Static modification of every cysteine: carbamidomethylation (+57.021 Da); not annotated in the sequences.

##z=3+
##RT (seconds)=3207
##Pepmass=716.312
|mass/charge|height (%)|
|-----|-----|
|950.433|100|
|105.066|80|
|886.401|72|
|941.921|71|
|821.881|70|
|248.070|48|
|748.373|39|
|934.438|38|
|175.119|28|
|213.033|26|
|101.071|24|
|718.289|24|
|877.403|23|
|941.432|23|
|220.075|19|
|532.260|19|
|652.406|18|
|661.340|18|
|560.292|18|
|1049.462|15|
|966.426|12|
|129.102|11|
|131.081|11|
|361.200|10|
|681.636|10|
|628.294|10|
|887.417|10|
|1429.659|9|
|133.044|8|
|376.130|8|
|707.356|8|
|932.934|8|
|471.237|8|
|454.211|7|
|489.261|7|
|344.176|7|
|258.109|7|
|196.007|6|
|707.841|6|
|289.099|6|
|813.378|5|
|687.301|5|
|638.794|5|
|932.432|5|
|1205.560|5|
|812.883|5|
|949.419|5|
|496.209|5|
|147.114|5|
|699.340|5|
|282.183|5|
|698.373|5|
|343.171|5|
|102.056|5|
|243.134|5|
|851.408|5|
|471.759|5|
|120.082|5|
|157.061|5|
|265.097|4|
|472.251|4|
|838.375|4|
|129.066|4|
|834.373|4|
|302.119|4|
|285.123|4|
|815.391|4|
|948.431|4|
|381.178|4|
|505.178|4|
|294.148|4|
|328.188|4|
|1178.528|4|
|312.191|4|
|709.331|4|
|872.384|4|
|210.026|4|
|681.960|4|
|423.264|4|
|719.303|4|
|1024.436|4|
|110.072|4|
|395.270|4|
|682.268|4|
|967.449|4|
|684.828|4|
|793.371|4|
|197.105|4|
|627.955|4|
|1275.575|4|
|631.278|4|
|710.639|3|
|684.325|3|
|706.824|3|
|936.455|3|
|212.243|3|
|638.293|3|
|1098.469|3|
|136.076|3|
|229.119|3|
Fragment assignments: [(950.433, "y17 2+"), (886.401, "y16 2+"), (941.921, "y17-NH3 2+"), (821.881, "y15 2+"), (248.070, "b2"), (748.373, "y6"), (934.438, "y8"), (175.119, "y1"), (101.071, "imm. Q"), (718.289, "b6"), (877.403, "y7"), (941.432, "y17-H2O 2+"), (220.075, "a2"), (661.340, "y5"), (560.292, "y4"), (1049.462, "y9"), (361.200, "y2"), (1429.659, "y13"), (133.044, "imm. C(cam)"), (376.130, "b3"), (489.261, "y3"), (344.176, "y2-NH3"), (258.109, "int. QE"), (289.099, "int. CQ"), (813.378, "y15-NH3 2+"), (687.301, "y18 3+"), (812.883, "y15-H2O 2+"), (343.171, "int. EGR"), (102.056, "imm. E"), (381.178, "int. PGPE"), (505.178, "b4"), (1178.528, "y10"), (872.384, "b8"), (793.371, "y14 2+"), (1275.575, "y11"), (710.639, "prec-NH3 3+"), (638.293, "y11 2+"), (1098.469, "b10")]
Peptide matches:
#1 SCQEGRPGPEDGESTAQWR - 99%
Modified residues: only the fixed ones
Formula: C86H131N29O34S
Calculated monoisotopic mass: 2145.9134 Da
Explained intensity: 63%
Backbone bonds with an ion: 17 of 18
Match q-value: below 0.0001
Species: Mus musculus
Measured neutral mass: 2145.914 Da

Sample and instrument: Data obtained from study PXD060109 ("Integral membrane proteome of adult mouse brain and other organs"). The specimen is from Mus musculus. Sample details: genotype: wild type; material: spleen; extract: integral membrane fraction (carbonate-extracted); time: adult. Protein digestion was performed with trypsin.